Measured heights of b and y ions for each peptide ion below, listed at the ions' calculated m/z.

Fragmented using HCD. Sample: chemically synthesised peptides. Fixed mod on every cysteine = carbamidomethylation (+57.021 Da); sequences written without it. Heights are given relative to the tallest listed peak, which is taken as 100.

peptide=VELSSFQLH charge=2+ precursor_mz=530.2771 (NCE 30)
pk 156.077 19 <y1+>
pk 229.118 100 <b2+>
pk 269.161 19 <y2+>
pk 316.164 1 <y5++>
pk 342.202 7 <b3+>
pk 359.680 1 <y6++>
pk 397.219 8 <y3+>
pk 416.222 3 <y7++>
pk 429.234 2 <b4+>
pk 544.288 11 <y4+>
pk 631.320 22 <y5+>
pk 718.352 54 <y6+>
pk 831.436 67 <y7+>
pk 960.479 12 <y8+>

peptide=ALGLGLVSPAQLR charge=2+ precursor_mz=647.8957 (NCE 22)
pk 175.119 2 <y1+>
pk 185.128 5 <b2+>
pk 242.150 16 <b3+>
pk 288.203 3 <y2+>
pk 355.234 19 <b4+>
pk 412.255 15 <b5+>
pk 416.262 1 <y3+>
pk 470.782 1 <y9++>
pk 525.340 36 <b6+>
pk 527.324 8 <y10++>
pk 555.835 14 <y11++>
pk 584.352 33 <y5+>
pk 612.377 3 <y12++>
pk 624.408 40 <b7+>
pk 671.383 100 <y6+>
pk 711.440 12 <b8+>
pk 770.452 71 <y7+>
pk 883.536 14 <y8+>
pk 940.557 53 <y9+>
pk 1053.641 2 <y10+>
pk 1110.663 6 <y11+>
pk 1120.672 1 <b12+>

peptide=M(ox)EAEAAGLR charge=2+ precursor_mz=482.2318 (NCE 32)
pk 175.119 21 <y1+>
pk 277.085 36 <b2+>
pk 288.203 3 <y2+>
pk 345.224 22 <y3+>
pk 348.122 25 <b3+>
pk 416.262 41 <y4+>
pk 477.165 4 <b4+>
pk 487.299 62 <y5+>
pk 616.341 65 <y6+>
pk 687.378 100 <y7+>
pk 816.421 20 <y8+>

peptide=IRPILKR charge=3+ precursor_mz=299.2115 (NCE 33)
pk 175.119 100 <y1+>
pk 270.192 32 <b2+>
pk 303.214 55 <y2+>
pk 313.721 3 <y5++>
pk 367.245 9 <b3+>
pk 391.772 19 <y6++>
pk 416.298 49 <y3+>
pk 480.329 20 <b4+>
pk 529.382 17 <y4+>
pk 626.435 11 <y5+>

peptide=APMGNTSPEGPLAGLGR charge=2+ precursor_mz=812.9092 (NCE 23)
pk 659.282 25 <b7+>
pk 777.391 50 <y16++>
pk 966.537 100 <y10+>
pk 1053.569 50 <y11+>

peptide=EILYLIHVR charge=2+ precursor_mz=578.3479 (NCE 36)
pk 175.119 22 <y1+>
pk 243.134 49 <b2+>
pk 262.669 3 <y4++>
pk 274.187 13 <y2+>
pk 319.211 5 <y5++>
pk 356.218 14 <b3+>
pk 400.742 9 <y6++>
pk 411.246 42 <y3+>
pk 457.285 4 <y7++>
pk 491.292 3 <b8++>
pk 519.281 4 <b4+>
pk 524.330 66 <y4+>
pk 637.414 86 <y5+>
pk 800.478 100 <y6+>
pk 913.562 74 <y7+>
pk 1026.646 1 <y8+>

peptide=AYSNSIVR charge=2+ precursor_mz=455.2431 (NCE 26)
pk 175.119 4 <y1+>
pk 235.108 21 <b2+>
pk 274.187 5 <y2+>
pk 322.140 3 <b3+>
pk 387.271 4 <y3+>
pk 419.725 3 <y7++>
pk 474.303 9 <y4+>
pk 588.346 15 <y5+>
pk 675.378 100 <y6+>
pk 838.442 5 <y7+>

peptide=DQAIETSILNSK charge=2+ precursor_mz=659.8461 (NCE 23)
pk 147.113 10 <y1+>
pk 234.145 10 <y2+>
pk 244.093 85 <b2+>
pk 315.130 100 <b3+>
pk 348.188 15 <y3+>
pk 428.214 36 <b4+>
pk 461.272 15 <y4+>
pk 557.257 10 <b5+>
pk 574.356 8 <y5+>
pk 602.333 5 <y11++>
pk 658.304 8 <b6+>
pk 661.388 21 <y6+>
pk 762.436 36 <y7+>
pk 891.478 100 <y8+>
pk 971.504 3 <b9+>
pk 1004.562 44 <y9+>
pk 1075.599 51 <y10+>

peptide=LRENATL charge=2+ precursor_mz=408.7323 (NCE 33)
pk 132.102 73 <y1+>
pk 233.150 29 <y2+>
pk 257.143 7 <b4++>
pk 270.192 12 <b2+>
pk 343.185 6 <b6++>
pk 399.235 12 <b3+>
pk 513.278 87 <b4+>
pk 584.315 100 <b5+>
pk 685.363 37 <b6+>
pk 703.373 5 <y6+>

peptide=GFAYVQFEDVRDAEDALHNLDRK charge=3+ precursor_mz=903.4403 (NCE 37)
pk 147.113 4 <y1+>
pk 205.097 100 <b2+>
pk 276.134 93 <b3+>
pk 303.214 41 <y2+>
pk 391.717 10 <y6++>
pk 418.241 4 <y3+>
pk 439.198 10 <b4+>
pk 483.778 3 <y8++>
pk 531.325 6 <y4+>
pk 538.266 3 <b5+>
pk 641.331 3 <y11++>
pk 645.368 17 <y5+>
pk 776.895 3 <y13++>
pk 782.427 16 <y6+>
pk 826.429 64 <y14++>
pk 883.943 7 <y15++>
pk 895.511 5 <y7+>
pk 966.548 33 <y8+>
pk 1021.998 31 <y17++>
pk 1081.575 7 <y9+>
pk 1086.027 25 <y18++>
pk 1135.562 35 <y19++>
pk 1210.617 4 <y10+>
pk 1217.093 11 <y20++>
pk 1252.612 9 <y21++>
pk 1281.604 8 <b22++>
pk 1396.682 3 <y12+>

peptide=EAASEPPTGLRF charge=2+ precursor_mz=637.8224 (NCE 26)
pk 201.087 7 <b2+>
pk 272.124 6 <b3+>
pk 322.187 2 <y2+>
pk 345.700 1 <y6++>
pk 359.156 4 <b4+>
pk 394.227 41 <y7++>
pk 488.199 10 <b5+>
pk 492.293 2 <y4+>
pk 537.783 2 <y10++>
pk 593.341 1 <y5+>
pk 690.393 8 <y6+>
pk 787.446 100 <y7+>
pk 916.489 8 <y8+>
pk 1003.521 13 <y9+>
pk 1074.558 7 <y10+>

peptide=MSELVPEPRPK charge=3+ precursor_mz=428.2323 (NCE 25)
pk 219.080 11 <b2+>
pk 244.166 1 <y2+>
pk 249.163 11 <y4++>
pk 348.122 11 <b3+>
pk 362.211 58 <y6++>
pk 411.745 11 <y7++>
pk 461.206 14 <b4+>
pk 468.287 3 <y8++>
pk 497.319 51 <y4+>
pk 532.809 6 <y9++>
pk 560.275 7 <b5+>
pk 576.325 22 <y10++>
pk 626.362 5 <y5+>
pk 657.328 2 <b6+>
pk 723.415 100 <y6+>
pk 822.483 5 <y7+>
pk 935.567 2 <y8+>

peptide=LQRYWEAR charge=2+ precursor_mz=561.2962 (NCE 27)
pk 175.119 16 <y1+>
pk 242.150 7 <b2+>
pk 246.156 100 <y2+>
pk 375.199 2 <y3+>
pk 398.251 8 <b3+>
pk 438.722 2 <b6++>
pk 440.725 3 <y6++>
pk 474.240 1 <b7++>
pk 504.754 3 <y7++>
pk 724.341 9 <y5+>
pk 747.394 4 <b5+>
pk 876.436 79 <b6+>
pk 947.473 14 <b7+>

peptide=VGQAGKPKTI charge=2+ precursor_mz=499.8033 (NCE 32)
pk 132.102 10 <y1+>
pk 157.097 21 <b2+>
pk 233.150 37 <y2+>
pk 285.156 59 <b3+>
pk 356.193 18 <b4+>
pk 357.729 5 <y7++>
pk 361.245 5 <y3+>
pk 421.758 18 <y8++>
pk 434.256 22 <b9++>
pk 450.269 71 <y9++>
pk 458.297 74 <y4+>
pk 541.309 12 <b6+>
pk 586.392 8 <y5+>
pk 638.362 3 <b7+>
pk 643.414 67 <y6+>
pk 714.451 100 <y7+>
pk 766.457 18 <b8+>
pk 842.509 8 <y8+>
pk 867.505 4 <b9+>
pk 899.531 47 <y9+>